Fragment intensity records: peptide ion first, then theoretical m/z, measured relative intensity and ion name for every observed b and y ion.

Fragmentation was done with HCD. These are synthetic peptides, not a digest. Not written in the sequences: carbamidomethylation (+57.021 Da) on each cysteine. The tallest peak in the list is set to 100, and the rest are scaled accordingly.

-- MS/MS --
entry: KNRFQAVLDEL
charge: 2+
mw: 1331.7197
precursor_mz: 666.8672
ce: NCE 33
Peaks
* 1204.632; 7 y10
* 1201.632; 8 b10
* 1090.589; 7 y9
* 1072.590; 40 b9
* 957.563; 26 b8
* 844.479; 50 b7
* 787.420; 3 y7
* 745.410; 26 b6
* 674.373; 15 b5
* 601.320; 37 b10²⁺
* 536.799; 100 b9²⁺
* 489.255; 7 y4
* 479.285; 26 b8²⁺
* 422.743; 53 b7²⁺
* 399.246; 7 b3
* 376.171; 8 y3
* 373.209; 20 b6²⁺
* 261.145; 6 y2
* 132.102; 13 y1

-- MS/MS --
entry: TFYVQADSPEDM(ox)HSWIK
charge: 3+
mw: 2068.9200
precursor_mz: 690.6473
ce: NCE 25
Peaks
* 1431.621; 6 y12
* 1360.584; 6 y11
* 1245.557; 9 y10
* 1158.525; 14 y9
* 1061.472; 1 y8
* 984.943; 2 y16²⁺
* 932.429; 3 y7
* 912.410; 55 b8
* 911.409; 95 y15²⁺
* 829.878; 56 y14²⁺
* 817.403; 5 y6
* 780.343; 63 y13²⁺
* 716.314; 48 y12²⁺
* 710.351; 2 b6
* 680.796; 21 y11²⁺
* 670.367; 4 y5
* 639.314; 3 b5
* 623.282; 24 y10²⁺
* 579.766; 21 y9²⁺
* 533.308; 7 y4
* 511.255; 12 b4
* 446.276; 5 y3
* 412.187; 57 b3
* 409.205; 2 y6²⁺
* 260.197; 6 y2
* 249.123; 100 b2
* 147.113; 8 y1

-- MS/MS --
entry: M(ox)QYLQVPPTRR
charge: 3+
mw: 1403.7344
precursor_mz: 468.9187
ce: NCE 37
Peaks
* 853.500; 3 y7
* 725.442; 7 y6
* 629.357; 9 y10²⁺
* 626.373; 61 y5
* 565.327; 33 y9²⁺
* 552.249; 3 b4
* 529.320; 24 y4
* 483.796; 40 y8²⁺
* 439.165; 13 b3
* 432.268; 2 y3
* 427.254; 24 y7²⁺
* 363.224; 20 y6²⁺
* 331.220; 3 y2
* 313.690; 100 y5²⁺
* 276.101; 14 b2
* 265.164; 13 y4²⁺
* 175.119; 69 y1

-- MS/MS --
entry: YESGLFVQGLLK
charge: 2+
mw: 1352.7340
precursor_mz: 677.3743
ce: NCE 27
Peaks
* 1207.636; 1 b11
* 1190.678; 10 y11
* 1094.552; 3 b10
* 1061.635; 100 y10
* 974.603; 23 y9
* 924.446; 1 b8
* 917.582; 9 y8
* 804.498; 55 y7
* 796.388; 3 b7
* 697.319; 4 b6
* 657.429; 27 y6
* 558.361; 18 y5
* 550.251; 9 b5
* 531.321; 3 y10²⁺
* 437.167; 5 b4
* 430.302; 23 y4
* 380.145; 13 b3
* 373.281; 3 y3
* 293.113; 81 b2
* 260.197; 18 y2
* 147.113; 11 y1

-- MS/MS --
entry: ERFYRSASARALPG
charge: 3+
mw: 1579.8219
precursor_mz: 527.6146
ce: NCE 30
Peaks
* 648.334; 43 b11²⁺
* 376.696; 29 b5²⁺
* 173.092; 100 y2

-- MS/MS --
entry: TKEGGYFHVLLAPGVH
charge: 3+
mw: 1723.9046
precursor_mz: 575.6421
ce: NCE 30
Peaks
* 942.552; 9 y9
* 920.426; 11 b8
* 805.493; 24 y8
* 783.367; 16 b7
* 748.388; 93 y14²⁺
* 735.891; 7 b14²⁺
* 706.425; 53 y7
* 683.867; 31 y13²⁺
* 658.854; 12 b12²⁺
* 655.356; 8 y12²⁺
* 623.335; 9 b11²⁺
* 593.341; 29 y6
* 566.793; 27 b10²⁺
* 545.314; 5 y10²⁺
* 510.251; 31 b9²⁺
* 480.257; 39 y5
* 471.780; 14 y9²⁺
* 460.717; 55 b8²⁺
* 409.219; 100 y4
* 359.193; 17 b3
* 312.167; 5 y3
* 255.145; 9 y2
* 230.150; 41 b2
* 156.077; 93 y1

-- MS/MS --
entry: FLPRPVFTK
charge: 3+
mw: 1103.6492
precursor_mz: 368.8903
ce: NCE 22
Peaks
* 591.350; 1 y5
* 479.298; 5 y8²⁺
* 422.756; 100 y7²⁺
* 261.160; 5 b2
* 248.160; 2 y2
* 147.113; 3 y1

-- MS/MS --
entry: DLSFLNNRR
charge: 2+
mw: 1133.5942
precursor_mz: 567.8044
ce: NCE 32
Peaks
* 960.490; 4 b8
* 906.490; 2 y7
* 819.458; 1 y6
* 672.390; 2 y5
* 559.306; 26 y4
* 510.291; 100 y8²⁺
* 463.219; 1 b4
* 453.749; 12 y7²⁺
* 410.233; 5 y6²⁺
* 336.699; 2 y5²⁺
* 316.150; 8 b3
* 229.118; 12 b2
* 175.119; 10 y1

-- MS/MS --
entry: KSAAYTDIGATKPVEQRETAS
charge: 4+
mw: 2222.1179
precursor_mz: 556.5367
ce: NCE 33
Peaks
* 1144.596; 2 y10
* 1079.537; 2 b11
* 1016.501; 72 y9
* 978.489; 1 b10
* 933.466; 8 y17²⁺
* 919.448; 4 y8
* 907.452; 4 b9
* 850.430; 5 b8
* 820.380; 5 y7
* 801.410; 6 y15²⁺
* 743.897; 10 y14²⁺
* 737.346; 100 b7
* 706.699; 2 b20³⁺
* 691.337; 12 y6
* 687.355; 97 y13²⁺
* 683.020; 4 b19³⁺
* 658.844; 11 y12²⁺
* 623.325; 10 y11²⁺
* 622.320; 7 b6
* 606.323; 1 b17³⁺
* 604.320; 8 b12²⁺
* 572.801; 12 y10²⁺
* 563.278; 2 y5
* 521.272; 20 b5
* 508.754; 6 y9²⁺
* 454.230; 1 b9²⁺
* 369.177; 1 b7²⁺
* 358.208; 15 b4
* 287.171; 2 b3
* 216.134; 2 b2
* 177.087; 2 y2
* 106.050; 13 y1

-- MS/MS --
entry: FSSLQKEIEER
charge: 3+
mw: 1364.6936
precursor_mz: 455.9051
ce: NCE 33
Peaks
* 1044.568; 5 y8
* 931.484; 45 y7
* 820.420; 3 b7
* 803.426; 100 y6
* 675.331; 96 y5
* 609.820; 82 y10²⁺
* 566.304; 47 y9²⁺
* 546.288; 56 y4
* 522.788; 24 y8²⁺
* 466.246; 14 y7²⁺
* 433.204; 41 y3
* 402.217; 15 y6²⁺
* 322.140; 2 b3
* 304.162; 59 y2
* 235.108; 20 b2
* 175.119; 30 y1

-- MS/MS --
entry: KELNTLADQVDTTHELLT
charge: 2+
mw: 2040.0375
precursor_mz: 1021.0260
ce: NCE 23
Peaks
* 1342.649; 3 y12
* 1271.611; 3 y11
* 1227.622; 5 b11
* 1156.584; 5 y10
* 1112.595; 4 b10
* 1028.526; 3 y9
* 1013.526; 7 b9
* 961.497; 100 b17²⁺
* 956.979; 1 y17²⁺
* 929.457; 7 y8
* 904.955; 72 b16²⁺
* 892.457; 1 y16²⁺
* 885.468; 11 b8
* 848.413; 40 b15²⁺
* 814.430; 6 y7
* 783.892; 7 b14²⁺
* 770.441; 7 b7
* 713.383; 2 y6
* 699.404; 9 b6
* 612.335; 6 y5
* 586.320; 3 b5
* 485.272; 2 b4
* 475.276; 1 y4
* 371.229; 3 b3

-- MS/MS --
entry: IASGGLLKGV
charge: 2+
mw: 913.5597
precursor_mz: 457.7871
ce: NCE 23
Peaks
* 801.483; 32 y9
* 797.488; 3 b9
* 740.466; 3 b8
* 730.446; 100 y8
* 643.414; 13 y7
* 612.372; 3 b7
* 586.392; 7 y6
* 529.371; 2 y5
* 499.287; 4 b6
* 416.287; 7 y4
* 401.245; 2 y9²⁺
* 399.248; 2 b9²⁺
* 386.203; 2 b5
* 365.727; 9 y8²⁺
* 303.203; 7 y3
* 272.160; 5 b3
* 185.128; 49 b2
* 175.108; 5 y2
* 118.086; 3 y1